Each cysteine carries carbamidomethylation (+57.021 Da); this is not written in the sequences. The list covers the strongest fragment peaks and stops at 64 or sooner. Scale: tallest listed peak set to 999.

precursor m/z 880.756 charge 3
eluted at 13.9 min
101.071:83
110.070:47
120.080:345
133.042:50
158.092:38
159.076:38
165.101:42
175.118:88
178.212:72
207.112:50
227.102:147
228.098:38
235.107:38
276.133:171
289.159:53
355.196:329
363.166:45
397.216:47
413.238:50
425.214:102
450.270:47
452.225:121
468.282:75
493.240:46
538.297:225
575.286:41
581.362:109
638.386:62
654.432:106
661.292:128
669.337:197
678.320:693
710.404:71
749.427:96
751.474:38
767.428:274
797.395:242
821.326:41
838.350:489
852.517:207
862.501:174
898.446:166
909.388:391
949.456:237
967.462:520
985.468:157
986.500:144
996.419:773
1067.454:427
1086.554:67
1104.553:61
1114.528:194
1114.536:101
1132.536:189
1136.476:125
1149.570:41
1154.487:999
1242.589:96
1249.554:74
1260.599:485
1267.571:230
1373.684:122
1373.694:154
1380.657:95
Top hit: SSLHLMQTSFQLLSASACPEYNR
Conf.: confident
Other contenders: -
Modifications: only the fixed ones; Formula: C113H178N32O37S2; Calculated mass: 2639.2472 Da; Explained intensity: 76%; Bond coverage: 18 of 22; Order taken from the database: S1-H4, P19-E20
What each peak is: 1154.487 -> y(10) | 996.419 -> y(8) | 678.320 -> y(5) | 967.462 -> b(9)-H2O | 838.350 -> y(6) | 1260.599 -> b(11) | 1067.454 -> y(9) | 909.388 -> y(7) | 120.080 -> imm(F) | 797.395 -> b(7) | 1267.571 -> y(11) | 538.297 -> b(5) | 669.337 -> b(6) | 1132.536 -> b(10) | 276.133 -> FQ internal | 898.446 -> b(8) | 985.468 -> b(9) | 227.102 -> PE internal | 661.292 -> y(5)-NH3 | 1136.476 -> y(10)-H2O | 1373.684 -> b(12) | 452.225 -> y(3) | 425.214 -> b(4) | 1114.536 -> b(10)-H2O | 1242.589 -> b(11)-H2O | 1380.657 -> y(12) | 175.118 -> y(1) | 101.071 -> imm(Q) | 1249.554 -> y(11)-H2O | 1104.553 -> a(10) | 289.159 -> y(2) | 133.042 -> imm(C(cam)) | 207.112 -> SF-CO internal | 397.216 -> a(4) | 110.070 -> imm(H) | 493.240 -> b(9)++ | 363.166 -> SFQ internal | 821.326 -> y(6)-NH3 | 158.092 -> y(1)-NH3 | 235.107 -> SF internal | 159.076 -> SA internal

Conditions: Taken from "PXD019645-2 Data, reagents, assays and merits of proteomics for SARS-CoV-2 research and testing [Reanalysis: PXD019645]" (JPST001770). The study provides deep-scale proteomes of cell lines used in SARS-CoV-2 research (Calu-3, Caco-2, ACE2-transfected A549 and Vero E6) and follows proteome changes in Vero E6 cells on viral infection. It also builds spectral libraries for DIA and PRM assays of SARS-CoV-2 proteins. Protease used: trypsin. Instrument of acquisition: Orbitrap Fusion Lumos.